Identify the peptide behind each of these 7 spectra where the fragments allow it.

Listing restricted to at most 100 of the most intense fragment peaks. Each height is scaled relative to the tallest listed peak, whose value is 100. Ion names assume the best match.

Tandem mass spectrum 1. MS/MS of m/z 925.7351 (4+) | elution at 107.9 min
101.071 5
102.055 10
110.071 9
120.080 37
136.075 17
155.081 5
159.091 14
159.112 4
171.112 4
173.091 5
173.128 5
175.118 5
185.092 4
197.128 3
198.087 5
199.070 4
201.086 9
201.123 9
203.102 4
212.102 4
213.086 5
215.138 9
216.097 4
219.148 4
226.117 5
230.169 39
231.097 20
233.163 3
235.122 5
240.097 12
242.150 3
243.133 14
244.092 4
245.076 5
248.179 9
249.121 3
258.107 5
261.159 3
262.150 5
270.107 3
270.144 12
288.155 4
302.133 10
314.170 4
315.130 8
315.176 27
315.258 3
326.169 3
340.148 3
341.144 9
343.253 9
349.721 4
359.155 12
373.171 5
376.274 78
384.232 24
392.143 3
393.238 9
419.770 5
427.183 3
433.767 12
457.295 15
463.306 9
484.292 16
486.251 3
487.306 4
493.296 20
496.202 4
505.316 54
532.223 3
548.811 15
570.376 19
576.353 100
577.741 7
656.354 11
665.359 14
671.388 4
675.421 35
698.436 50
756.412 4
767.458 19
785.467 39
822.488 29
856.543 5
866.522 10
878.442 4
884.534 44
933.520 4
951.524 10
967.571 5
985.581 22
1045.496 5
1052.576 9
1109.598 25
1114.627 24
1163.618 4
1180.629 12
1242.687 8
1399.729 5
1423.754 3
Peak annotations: 376.274 y1 +K(+229.16), 505.316 y2 +E, 576.353 y3 +A, 675.421 y4 +V, 822.488 y5 +F, 951.524 y6 +E, 1052.576 y7 +T, 1109.598 y8 +G, 1180.629 y9 +A, 343.253 b1 +(+229.16)-L, 457.295 b2 +N, 570.376 b3 +L, 698.436 b4 +Q, 785.467 b5 +S, 884.534 b6 +V, 985.581 b7 +T, 1114.627 b8 +E, 1242.687 b9 +Q, 487.306 y2-H2O, 933.520 y6-H2O, 1163.618 y9-NH3, 767.458 b5-H2O, 866.522 b6-H2O, 967.571 b7-H2O, 1399.729 b11-NH3, 315.258 a1, 856.543 a6, 155.081 int(AT-H2O), 171.112 int(VA), 173.091 int(AT), 173.128 int(VT-CO), 198.087 int(QS-H2O), 201.086 int(AE), 201.123 int(VT), 203.102 int(TE-CO), 213.086 int(TE-H2O), 215.138 int(LE-CO), 216.097 int(QS), 231.097 int(TE), 233.163 int(FL-CO), 240.097 int(EQ-H2O), 242.150 int(LQ), 243.133 int(LE), 245.076 int(ED), 258.107 int(EQ), 261.159 int(FL), 270.144 int(SVT-H2O), 288.155 int(SVT), 302.133 int(TAE), 314.170 int(AEL), 341.144 int(TEQ-H2O), 359.155 int(TEQ), 373.171 int(ATAE), 392.143 int(EDF), 101.071 imm. Q, 102.055 imm. E, 120.080 imm. F, 230.169 tag ion
Top candidate: (+229.16)-LNLQSVTEQSSLEDFLATAELAGTEFVAEK(+229.16) with an M+1 precursor (firm, 98%)

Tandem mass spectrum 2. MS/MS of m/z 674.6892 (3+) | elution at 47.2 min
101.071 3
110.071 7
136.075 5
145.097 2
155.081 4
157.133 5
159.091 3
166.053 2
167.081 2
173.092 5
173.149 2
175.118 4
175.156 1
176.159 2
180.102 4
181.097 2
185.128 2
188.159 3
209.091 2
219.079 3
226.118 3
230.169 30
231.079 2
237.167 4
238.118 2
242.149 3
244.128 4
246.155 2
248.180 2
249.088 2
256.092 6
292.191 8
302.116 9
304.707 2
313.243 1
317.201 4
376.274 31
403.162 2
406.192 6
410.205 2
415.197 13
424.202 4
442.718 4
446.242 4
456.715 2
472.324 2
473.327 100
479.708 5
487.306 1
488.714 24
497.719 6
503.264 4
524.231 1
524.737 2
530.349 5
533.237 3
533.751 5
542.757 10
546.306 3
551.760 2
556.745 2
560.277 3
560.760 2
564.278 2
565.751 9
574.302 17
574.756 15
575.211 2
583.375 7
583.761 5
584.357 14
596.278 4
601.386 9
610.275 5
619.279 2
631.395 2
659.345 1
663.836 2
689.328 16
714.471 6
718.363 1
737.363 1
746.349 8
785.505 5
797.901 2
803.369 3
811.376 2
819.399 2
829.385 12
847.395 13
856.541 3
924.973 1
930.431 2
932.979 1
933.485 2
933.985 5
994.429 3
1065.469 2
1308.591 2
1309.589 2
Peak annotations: 376.274 y1 +K(+229.16), 473.327 y2 +P, 237.167 y2^2, 601.386 y3 +Q, 714.471 y4 +I, 785.505 y5 +A, 856.541 y6 +A, 317.201 b1 +(+229.16)-S, 446.242 b2 +E, 503.264 b3 +G, 574.302 b4 +A, 689.328 b5 +N(+0.98), 746.349 b6 +G, 847.395 b7 +T, 994.429 b8 +M(+15.99), 1065.469 b9 +A, 1308.591 b12 +TAA, 583.375 y3-H2O, 584.357 y3-NH3, 829.385 b7-H2O, 930.431 b8-CH4SO, 546.306 a4, 819.399 a7, 145.097 int(AT-CO), 155.081 int(AT-H2O), 157.133 int(AI-CO), 173.092 int(AT), 185.128 int(AI), 219.079 int(M(+15.99)A), 226.118 int(QP), 231.079 int(TM(+15.99)-H2O), 242.149 int(IQ), 244.128 int(ATA), 249.088 int(TM(+15.99)), 101.071 imm. Q, 230.169 tag ion, 1309.589 b12 iso1
Top candidate: (+229.16)-SEGAN(+0.98)GTM(+15.99)ATAAIQPK(+229.16) (firm, 99%)

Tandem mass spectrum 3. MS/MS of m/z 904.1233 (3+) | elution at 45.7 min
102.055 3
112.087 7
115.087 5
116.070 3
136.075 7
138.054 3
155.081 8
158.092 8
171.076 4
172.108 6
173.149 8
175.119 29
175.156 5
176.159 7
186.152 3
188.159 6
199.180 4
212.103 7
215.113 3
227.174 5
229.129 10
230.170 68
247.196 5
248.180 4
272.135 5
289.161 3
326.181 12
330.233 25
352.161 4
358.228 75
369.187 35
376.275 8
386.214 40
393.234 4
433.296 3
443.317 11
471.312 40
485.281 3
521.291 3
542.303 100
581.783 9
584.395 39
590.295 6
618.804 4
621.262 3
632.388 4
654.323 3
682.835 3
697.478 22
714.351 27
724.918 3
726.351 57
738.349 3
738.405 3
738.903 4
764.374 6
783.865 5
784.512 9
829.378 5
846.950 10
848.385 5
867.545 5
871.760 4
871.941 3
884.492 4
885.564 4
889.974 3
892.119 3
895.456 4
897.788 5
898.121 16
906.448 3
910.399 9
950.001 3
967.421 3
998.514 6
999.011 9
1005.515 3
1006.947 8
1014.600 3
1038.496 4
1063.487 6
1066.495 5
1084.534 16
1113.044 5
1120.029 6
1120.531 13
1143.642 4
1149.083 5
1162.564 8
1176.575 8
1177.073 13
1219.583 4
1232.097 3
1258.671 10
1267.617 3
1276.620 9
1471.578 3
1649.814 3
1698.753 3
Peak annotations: 175.119 y1 +R, 289.161 y3 +GG, 386.214 y4 +P, 485.281 y5 +V, 542.303 y6 +G, 714.351 y8 +GD, 829.378 y9 +D, 590.295 y12^2 +PPR, 618.804 y13^2 +G, 654.323 y14^2 +A, 682.835 y15^2 +G, 726.351 y16^2 +S, 783.865 y17^2 +D, 848.385 y18^2 +E, 1006.947 y21^2 +STE, 1063.487 y22^2 +L, 1120.029 y23^2 +L, 1176.575 y24^2 +I, 358.228 b1 +(+229.16)-Q, 471.312 b2 +I, 584.395 b3 +L, 697.478 b4 +L, 784.512 b5 +S, 885.564 b6 +T, 1014.600 b7 +E, 1143.642 b8 +E, 1258.671 b9 +D, 998.514 b17^2, 1084.534 b19^2 +GD, 1113.044 b20^2 +G, 158.092 y1-NH3, 215.113 y2-NH3, 272.135 y3-NH3, 369.187 y4-NH3, 581.783 y12-NH3^2, 1219.583 y13-NH3, 867.545 b6-H2O, 330.233 a1, 443.317 a2, 897.788 prec-H2O^3, 898.121 prec-NH3^3, 155.081 int(GP), 199.180 int(IL-CO), 212.103 int(PGG), 227.174 int(IL), 102.055 imm. E, 112.087 imm. R-NH3, 230.170 tag ion, 999.011 b17^2 iso1, 1120.531 y23^2 iso1, 1177.073 y24^2 iso1
Top candidate: (+229.16)-QILLSTEEDSGAGPPRDGDGVPGGR with an M+1 precursor (firm, 99%)

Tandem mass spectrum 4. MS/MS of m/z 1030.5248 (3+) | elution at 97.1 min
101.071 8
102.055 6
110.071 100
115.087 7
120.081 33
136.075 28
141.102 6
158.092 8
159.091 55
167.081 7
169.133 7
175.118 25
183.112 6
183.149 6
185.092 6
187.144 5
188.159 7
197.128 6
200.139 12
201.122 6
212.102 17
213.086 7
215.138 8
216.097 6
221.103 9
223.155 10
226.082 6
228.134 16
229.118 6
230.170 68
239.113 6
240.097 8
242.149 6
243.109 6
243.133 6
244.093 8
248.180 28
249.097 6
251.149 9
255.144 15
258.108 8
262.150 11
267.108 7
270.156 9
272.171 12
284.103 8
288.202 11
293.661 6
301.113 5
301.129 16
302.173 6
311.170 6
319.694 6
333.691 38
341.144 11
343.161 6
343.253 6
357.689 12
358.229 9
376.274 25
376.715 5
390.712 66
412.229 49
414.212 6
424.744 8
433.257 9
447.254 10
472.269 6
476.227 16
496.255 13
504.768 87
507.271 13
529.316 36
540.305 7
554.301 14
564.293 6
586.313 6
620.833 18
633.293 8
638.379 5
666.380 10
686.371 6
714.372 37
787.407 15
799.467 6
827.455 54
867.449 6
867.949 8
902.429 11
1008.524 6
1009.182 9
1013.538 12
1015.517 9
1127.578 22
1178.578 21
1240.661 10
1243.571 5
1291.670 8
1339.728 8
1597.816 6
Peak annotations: 175.118 y1 +R, 272.171 y2 +P, 476.227 y4 +GM(+15.99), 358.229 b1 +(+229.16)-Q, 472.269 b2 +N, 586.313 b3 +N, 714.372 b4 +Q, 827.455 b5 +I, 1013.538 b6 +W, 1127.578 b7 +N, 1240.661 b8 +I, 1339.728 b9 +V, 867.449 b12^2 +QEH, 158.092 y1-NH3, 255.144 y2-NH3, 412.229 y4-CH4SO, 787.407 y7-CH4SO, 902.429 y8-CH4SO, 1015.517 y9-CH4SO, 1178.578 y10-CH4SO, 1291.670 y11-CH4SO, 414.212 int(IWN), 101.071 imm. Q, 102.055 imm. E, 110.071 imm. H, 120.081 imm. F, 136.075 imm. Y, 159.091 imm. W, 230.170 tag ion, 867.949 b12^2 iso1
Top candidate: (+229.16)-QNNQIWNIVQEHLYIDIFDGM(+15.99)PR with an M+1 precursor (good, 95%)

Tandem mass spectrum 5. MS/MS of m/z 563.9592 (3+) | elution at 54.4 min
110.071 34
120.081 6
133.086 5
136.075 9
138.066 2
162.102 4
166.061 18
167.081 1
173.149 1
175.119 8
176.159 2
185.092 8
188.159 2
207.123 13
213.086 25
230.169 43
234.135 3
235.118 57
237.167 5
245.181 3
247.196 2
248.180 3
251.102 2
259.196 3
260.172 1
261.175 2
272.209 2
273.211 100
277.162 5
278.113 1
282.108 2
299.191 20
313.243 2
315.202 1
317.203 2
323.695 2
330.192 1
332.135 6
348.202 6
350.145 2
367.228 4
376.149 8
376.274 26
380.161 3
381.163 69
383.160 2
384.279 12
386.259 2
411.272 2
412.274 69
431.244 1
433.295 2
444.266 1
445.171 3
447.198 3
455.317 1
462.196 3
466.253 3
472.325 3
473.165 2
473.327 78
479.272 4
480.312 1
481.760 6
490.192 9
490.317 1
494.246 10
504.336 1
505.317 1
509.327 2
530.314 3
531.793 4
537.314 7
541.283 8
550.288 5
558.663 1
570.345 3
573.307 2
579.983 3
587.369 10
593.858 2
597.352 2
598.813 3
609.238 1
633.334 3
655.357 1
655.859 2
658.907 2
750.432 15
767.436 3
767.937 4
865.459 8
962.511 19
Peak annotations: 376.274 y1 +K(+229.16), 473.327 y2 +P, 237.167 y2^2, 587.369 y3 +N, 750.432 y4 +Y, 865.459 y5 +D, 962.511 y6 +P, 481.760 y6^2, 550.288 y7^2 +H, 598.813 y8^2 +P, 655.357 y9^2 +I, 381.163 b1 +(+229.16)-C(+47.98), 494.246 b2 +I, 455.317 y2-H2O, 570.345 y3-NH3, 541.283 y7-H2O^2, 466.253 a2, 348.202 int(IPH), 350.145 int(HPD), 376.149 int(PDY), 447.198 int(PHPD), 490.192 int(PDYN), 110.071 imm. H, 136.075 imm. Y, 230.169 tag ion, 655.859 y9^2 iso1
Top candidate: (+229.16)-C(+47.98)IPHPDYNPK(+229.16) (good, 90%)

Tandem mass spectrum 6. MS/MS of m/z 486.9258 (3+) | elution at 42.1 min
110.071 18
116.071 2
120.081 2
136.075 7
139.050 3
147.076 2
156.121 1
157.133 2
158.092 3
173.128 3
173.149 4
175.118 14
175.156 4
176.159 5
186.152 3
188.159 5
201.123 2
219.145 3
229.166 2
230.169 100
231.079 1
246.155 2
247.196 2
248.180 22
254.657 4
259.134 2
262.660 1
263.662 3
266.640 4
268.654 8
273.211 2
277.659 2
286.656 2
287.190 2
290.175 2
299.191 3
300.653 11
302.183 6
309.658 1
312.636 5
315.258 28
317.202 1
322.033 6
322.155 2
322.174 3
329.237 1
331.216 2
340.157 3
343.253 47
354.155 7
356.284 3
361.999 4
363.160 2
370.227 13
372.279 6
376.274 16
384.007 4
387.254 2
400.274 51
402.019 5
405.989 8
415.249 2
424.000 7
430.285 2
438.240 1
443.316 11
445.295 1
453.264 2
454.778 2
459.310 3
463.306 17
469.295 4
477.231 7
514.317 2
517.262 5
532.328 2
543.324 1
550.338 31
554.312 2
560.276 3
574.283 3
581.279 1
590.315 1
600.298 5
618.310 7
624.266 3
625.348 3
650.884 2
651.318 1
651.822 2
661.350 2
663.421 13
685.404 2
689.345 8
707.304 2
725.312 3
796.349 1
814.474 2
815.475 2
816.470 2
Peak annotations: 376.274 y1 +K(+229.16), 463.306 y2 +S, 550.338 y3 +S, 663.421 y4 +L, 624.266 b3 +(+229.16)-C(+57.02)AM(+31.99), 725.312 b4 +T, 796.349 b5 +A, 445.295 y2-H2O, 532.328 y3-H2O, 707.304 b4-H2O, 230.169 tag ion
Top candidate: (+229.16)-C(+57.02)AM(+31.99)TALSSK(+229.16) (tentative, 40%)

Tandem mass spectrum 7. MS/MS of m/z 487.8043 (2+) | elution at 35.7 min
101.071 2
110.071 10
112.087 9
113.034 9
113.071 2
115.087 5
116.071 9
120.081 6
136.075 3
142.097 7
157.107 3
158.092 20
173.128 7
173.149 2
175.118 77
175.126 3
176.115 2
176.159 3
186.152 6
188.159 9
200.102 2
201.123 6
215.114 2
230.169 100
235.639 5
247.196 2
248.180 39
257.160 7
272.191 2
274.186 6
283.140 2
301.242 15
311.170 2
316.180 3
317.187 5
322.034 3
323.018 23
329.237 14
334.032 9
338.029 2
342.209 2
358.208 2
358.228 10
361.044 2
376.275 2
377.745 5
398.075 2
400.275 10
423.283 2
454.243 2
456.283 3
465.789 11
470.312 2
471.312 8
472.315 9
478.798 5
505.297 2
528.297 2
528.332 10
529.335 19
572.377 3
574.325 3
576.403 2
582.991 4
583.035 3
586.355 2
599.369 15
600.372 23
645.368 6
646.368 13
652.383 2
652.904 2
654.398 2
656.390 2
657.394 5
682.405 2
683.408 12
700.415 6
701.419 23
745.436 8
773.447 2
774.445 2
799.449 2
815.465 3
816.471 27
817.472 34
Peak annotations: 175.118 y1 +R, 274.186 y2 +V, 574.325 y6, 645.368 y7 +A, 329.237 b1 +(+229.16)-V, 400.275 b2 +A, 471.312 b3 +A, 528.332 b4 +G, 599.369 b5 +A, 700.415 b6 +T, 157.107 y1-H2O, 158.092 y1-NH3, 257.160 y2-NH3, 358.208 y3-NH3, 682.405 b6-H2O, 301.242 a1, 200.102 int(AAG), 112.087 imm. R-NH3, 230.169 tag ion, 529.335 b4 iso1, 600.372 b5 iso1, 646.368 y7 iso1, 683.408 b6-H2O iso1, 701.419 b6 iso1
Top candidate: (+229.16)-VAAGATVR with an M+1 precursor (firm, 99%)

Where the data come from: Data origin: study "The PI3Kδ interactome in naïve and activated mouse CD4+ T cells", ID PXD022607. Sample: Mus musculus. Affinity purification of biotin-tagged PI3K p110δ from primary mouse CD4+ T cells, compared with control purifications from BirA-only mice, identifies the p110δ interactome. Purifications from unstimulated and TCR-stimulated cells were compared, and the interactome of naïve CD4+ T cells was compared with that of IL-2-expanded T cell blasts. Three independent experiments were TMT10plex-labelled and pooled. Experimental condition: material: CD4+ T cell blasts; extract: streptavidin affinity purification; mixed: p110δ-AviTag vs control pull-down, unstimulated vs TCR-stimulated. Protease used: trypsin. Precursors were fragmented using HCD; instrument: Q Exactive Plus.